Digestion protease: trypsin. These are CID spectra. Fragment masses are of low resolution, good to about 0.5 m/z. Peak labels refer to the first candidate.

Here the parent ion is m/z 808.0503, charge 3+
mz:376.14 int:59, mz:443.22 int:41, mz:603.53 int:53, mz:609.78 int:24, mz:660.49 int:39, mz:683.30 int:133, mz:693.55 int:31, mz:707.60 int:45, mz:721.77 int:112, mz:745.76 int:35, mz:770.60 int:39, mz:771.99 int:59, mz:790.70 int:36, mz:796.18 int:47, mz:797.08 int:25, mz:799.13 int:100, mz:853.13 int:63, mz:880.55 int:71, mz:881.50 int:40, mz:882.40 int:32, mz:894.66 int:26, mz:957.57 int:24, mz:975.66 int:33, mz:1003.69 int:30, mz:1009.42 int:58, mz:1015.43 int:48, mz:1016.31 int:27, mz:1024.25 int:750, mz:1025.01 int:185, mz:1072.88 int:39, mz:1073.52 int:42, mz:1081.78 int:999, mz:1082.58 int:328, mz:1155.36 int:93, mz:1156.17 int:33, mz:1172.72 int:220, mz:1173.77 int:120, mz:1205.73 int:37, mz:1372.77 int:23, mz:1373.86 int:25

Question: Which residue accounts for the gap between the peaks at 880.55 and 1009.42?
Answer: The gap equals 128.87 and corresponds to glutamate (E), which has a residue mass of 129.04.

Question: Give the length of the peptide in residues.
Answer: It has 21 residues.

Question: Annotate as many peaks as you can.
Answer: {"660.49": "y6", "880.55": "y8", "1009.42": "y9", "1205.73": "y11", "603.53": "y11++", "796.18": "y14++", "853.13": "y15++", "975.66": "y17++", "1024.25": "y18++", "683.30": "y18+++", "1081.78": "y19++", "721.77": "y19+++", "1155.36": "y20++", "770.60": "y20+++", "376.14": "b3", "707.60": "b12++", "771.99": "b13++", "881.50": "y8 13C"}

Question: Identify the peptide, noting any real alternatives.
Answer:
- IFDPNMNTHFPVEGYSTPDLK [0.99]